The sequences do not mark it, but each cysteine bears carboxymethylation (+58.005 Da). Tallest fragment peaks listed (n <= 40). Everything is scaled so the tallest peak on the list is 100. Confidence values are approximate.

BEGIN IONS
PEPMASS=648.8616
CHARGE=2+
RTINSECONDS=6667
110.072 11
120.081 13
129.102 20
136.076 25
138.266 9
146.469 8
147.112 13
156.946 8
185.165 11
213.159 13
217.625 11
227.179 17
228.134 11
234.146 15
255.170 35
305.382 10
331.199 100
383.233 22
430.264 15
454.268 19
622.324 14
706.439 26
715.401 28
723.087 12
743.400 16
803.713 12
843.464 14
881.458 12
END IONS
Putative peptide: [Formyl]-LLQAQGVEVPSK
Est. probability: 85%
Theoretical neutral mass: 1295.7085 Da | Error: +0.1 ppm | Explained intensity: 60% | Protein match: Eukaryotic translation initiation factor 5B (EIF5B, O60841) | Protein's organism: Homo sapiens | Neutral mass: 1295.709 Da
Explained peaks: {"y1 +K": 147.112, "y2 +S": 234.146, "y3 +P": 331.199, "y4 +V": 430.264, "y7 +GVE": 715.401, "y8 +Q": 843.464, "b2 +[Formyl]-LL": 255.170, "b3 +Q": 383.233, "b4 +A": 454.268, "y1-H2O": 129.102, "b6-NH3": 622.324, "a2": 227.179}

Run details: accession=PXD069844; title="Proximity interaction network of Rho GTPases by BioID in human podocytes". Sample source (organism): Homo sapiens. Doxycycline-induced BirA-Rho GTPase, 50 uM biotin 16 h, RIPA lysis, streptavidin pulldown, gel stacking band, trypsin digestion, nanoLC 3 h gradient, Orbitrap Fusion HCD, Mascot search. Sample details: material: immortalized podocytes, streptavidin pulldown. Protease: trypsin. Which instrument? Orbitrap Fusion.